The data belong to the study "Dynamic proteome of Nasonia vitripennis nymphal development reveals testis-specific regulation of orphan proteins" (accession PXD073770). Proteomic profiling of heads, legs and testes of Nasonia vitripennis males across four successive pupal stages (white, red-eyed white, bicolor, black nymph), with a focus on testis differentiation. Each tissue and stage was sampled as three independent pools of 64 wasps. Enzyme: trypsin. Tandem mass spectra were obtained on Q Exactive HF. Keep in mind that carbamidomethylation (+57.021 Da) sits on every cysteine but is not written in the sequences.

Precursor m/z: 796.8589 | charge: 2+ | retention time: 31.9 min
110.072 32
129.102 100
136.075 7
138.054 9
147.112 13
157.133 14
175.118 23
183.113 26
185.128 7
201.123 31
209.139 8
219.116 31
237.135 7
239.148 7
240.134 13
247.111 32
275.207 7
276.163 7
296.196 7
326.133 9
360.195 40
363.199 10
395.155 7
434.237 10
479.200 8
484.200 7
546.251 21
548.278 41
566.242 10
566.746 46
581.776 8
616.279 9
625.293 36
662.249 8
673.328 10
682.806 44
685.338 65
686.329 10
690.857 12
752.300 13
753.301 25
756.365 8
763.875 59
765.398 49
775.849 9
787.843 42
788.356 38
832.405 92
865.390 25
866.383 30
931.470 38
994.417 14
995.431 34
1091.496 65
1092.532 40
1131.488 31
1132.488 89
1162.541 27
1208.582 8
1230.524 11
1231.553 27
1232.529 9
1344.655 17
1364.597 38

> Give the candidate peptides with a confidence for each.
EVDSACVFHNASTR, 0.99

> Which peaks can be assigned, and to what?
175.12 y1+, 276.16 y2+, 363.20 y3+, 434.24 y4+, 548.28 y5+, 685.34 y6+, 832.41 y7+, 931.47 y8+, 1091.50 y9+, 546.25 y9++, 1162.54 y10+, 581.78 y10++, 625.29 y11++, 1364.60 y12+, 682.81 y12++, 662.25 b6+, 1230.52 b11+, 1231.55 y11-H2O+, 1232.53 y11-NH3+, 616.28 y11-H2O++, 326.13 b3-H2O+, 484.20 b5-H2O+, 201.12 a2+, 787.84 prec-H2O++, 788.36 prec-NH3++, 110.07 Imm-H
Likely interfering peptide: M(ox)VLVHELGSEGCSR (2+), giving 247.11 b2+, 360.20 b3+, 479.20 y4+, 752.30 y7+, 1131.49 y10+